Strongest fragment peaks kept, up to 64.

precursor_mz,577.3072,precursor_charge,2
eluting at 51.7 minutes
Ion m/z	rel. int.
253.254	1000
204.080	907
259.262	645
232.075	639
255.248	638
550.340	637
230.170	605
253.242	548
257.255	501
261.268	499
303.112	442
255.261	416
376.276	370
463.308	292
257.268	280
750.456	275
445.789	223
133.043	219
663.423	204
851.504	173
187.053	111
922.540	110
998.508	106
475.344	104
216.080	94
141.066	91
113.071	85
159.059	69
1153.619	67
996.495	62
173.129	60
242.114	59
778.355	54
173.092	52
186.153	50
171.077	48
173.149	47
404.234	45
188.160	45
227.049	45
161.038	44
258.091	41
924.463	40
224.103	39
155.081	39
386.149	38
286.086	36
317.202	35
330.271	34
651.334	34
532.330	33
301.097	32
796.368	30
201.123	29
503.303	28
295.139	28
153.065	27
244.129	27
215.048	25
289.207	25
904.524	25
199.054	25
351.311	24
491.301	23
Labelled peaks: 133.043 -> a1; 204.080 -> a2; 230.170 -> cleaved tag; 232.075 -> b2; 244.129 -> internal AAT; 303.112 -> b3; 376.276 -> y1; 386.149 -> b4-H2O; 463.308 -> y2; 532.330 -> y3-H2O; 550.340 -> y3; 663.423 -> y4; 750.456 -> y5; 851.504 -> y6; 904.524 -> y7-H2O; 922.540 -> y7
Match: C[+57.0215]AATSLSSK[+229.1629] 0.99
Error: -1.1 ppm
Backbone bonds with an ion: 7 of 8
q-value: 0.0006
Order not fixed by the main ion series: C1-A2

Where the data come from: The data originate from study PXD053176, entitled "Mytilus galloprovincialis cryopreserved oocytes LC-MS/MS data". The specimen is from Mytilus galloprovincialis. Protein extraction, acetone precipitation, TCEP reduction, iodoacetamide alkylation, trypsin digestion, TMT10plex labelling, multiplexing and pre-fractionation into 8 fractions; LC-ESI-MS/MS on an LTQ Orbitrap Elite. Experimental condition: material: oocytes; multiplexed conditions: seawater control, DMSO 1.5 M, ethylene glycol 1.5 M, each cryoprotectant with flash freezing or monitored slow freezing; fraction: 3. The protease used was trypsin. The instrument in this experiment was LTQ Orbitrap Elite.